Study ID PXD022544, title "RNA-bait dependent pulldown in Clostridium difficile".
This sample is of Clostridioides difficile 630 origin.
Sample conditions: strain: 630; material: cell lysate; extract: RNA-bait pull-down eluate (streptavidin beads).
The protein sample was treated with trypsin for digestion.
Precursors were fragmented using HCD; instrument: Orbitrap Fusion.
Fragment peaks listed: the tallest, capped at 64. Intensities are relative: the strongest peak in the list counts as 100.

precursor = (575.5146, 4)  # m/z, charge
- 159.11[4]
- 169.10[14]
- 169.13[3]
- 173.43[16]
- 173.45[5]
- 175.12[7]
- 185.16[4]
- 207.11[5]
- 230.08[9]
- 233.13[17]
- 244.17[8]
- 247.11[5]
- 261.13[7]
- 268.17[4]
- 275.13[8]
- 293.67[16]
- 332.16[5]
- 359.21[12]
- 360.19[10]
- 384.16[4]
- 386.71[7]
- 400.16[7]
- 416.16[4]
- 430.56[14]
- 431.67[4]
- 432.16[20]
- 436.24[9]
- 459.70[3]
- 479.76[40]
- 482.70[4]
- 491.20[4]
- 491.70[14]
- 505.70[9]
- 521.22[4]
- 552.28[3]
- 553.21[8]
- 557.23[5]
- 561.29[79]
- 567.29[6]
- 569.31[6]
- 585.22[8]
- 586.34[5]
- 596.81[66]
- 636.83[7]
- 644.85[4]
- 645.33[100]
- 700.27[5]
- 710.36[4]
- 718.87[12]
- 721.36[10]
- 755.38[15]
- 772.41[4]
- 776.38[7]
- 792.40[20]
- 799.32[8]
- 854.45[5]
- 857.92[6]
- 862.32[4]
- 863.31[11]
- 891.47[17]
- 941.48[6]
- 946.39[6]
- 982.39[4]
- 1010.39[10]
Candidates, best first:
1. YM[Oxidation]HHYN[Deamidated]FPAYSVGEARPSR | moderate
2. YMH[Oxidation]HYN[Deamidated]FPAYSVGEARPSR | very weak
3. YMHH[Oxidation]YN[Deamidated]FPAYSVGEARPSR | very weak
Localization is not certain.
From protein: Polyribonucleotide nucleotidyltransferase (pnp, Q18BI4) | Precursor neutral mass: 2298.029 Da
Assigned peaks, taking the likeliest candidate: y12^2 645.33, y10^2 561.29, y11^2 596.81, y9^2 479.76, b6^2 432.16, y5^2 293.67, y7-NH3 755.38, int(PA) 169.10, y12^3 430.56, y3 359.21, y13^2 718.87, b6 863.31, b7 1010.39, y8^2 436.24, b7^2 505.70, b6-CH4SO 799.32, b4 585.22, int(HHYN[Deamidated]) 553.21, int(HH) 275.13, y14^2 776.38, y12-NH3^2 636.83, y7^2 386.71, y1 175.12, y15^2 857.92, b7-CH4SO 946.39, y9-NH3 941.48, y5-NH3 569.31, y5 586.34, a4 557.23, y8-NH3 854.45, int(PAY) 332.16, b2-CH4SO 247.11, a7 982.39, b4-CH4SO 521.22, y7 772.41, y13-NH3^2 710.36, int(HYN[Deamidated]) 416.16, b3-CH4SO 384.16, y10-H2O^2 552.28